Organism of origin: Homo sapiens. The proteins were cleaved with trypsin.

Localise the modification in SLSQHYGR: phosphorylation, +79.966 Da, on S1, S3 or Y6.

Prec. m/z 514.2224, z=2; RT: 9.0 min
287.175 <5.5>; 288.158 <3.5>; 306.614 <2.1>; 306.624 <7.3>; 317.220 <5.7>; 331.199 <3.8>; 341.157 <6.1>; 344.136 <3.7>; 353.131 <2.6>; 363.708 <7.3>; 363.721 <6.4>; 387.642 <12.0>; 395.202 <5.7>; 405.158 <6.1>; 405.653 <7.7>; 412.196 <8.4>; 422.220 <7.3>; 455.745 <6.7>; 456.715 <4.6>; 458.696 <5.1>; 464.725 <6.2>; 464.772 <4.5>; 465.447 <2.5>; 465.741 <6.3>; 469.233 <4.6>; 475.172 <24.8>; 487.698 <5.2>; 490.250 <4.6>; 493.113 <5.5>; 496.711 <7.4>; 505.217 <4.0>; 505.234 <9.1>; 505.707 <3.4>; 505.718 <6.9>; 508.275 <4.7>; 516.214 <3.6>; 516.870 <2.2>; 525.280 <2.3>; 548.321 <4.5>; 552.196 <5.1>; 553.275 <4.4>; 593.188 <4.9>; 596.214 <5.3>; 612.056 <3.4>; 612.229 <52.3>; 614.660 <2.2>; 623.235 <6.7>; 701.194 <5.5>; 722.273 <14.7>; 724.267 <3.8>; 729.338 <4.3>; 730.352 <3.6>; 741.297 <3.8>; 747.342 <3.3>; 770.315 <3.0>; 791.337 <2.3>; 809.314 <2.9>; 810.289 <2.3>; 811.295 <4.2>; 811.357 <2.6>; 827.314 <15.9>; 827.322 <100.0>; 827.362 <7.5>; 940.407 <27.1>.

It sits on Y6: SLSQHY(ph)GR. Modification at Y6 explains y3 at 475.172, b5 at 553.275 and y4 at 612.229; modification at S3 does not. Placement on Y6 fits y4 at 612.229, y6 at 827.322 and y7 at 940.407; placement on S1 does not.

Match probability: 99%
Fragment assignments:
y3 +Y(ph)GR 475.172
y4 +H 612.229
y6 +SQ 827.322
y7 +L 940.407
b3 +SLS 288.158
b5 +QH 553.275
y6-H2O 809.314
y6-NH3 810.289
y6-H2O 2+ 405.158
y6-NH3 2+ 405.653
a5 525.280
precursor-H2O 2+ 505.217
precursor-NH3 2+ 505.707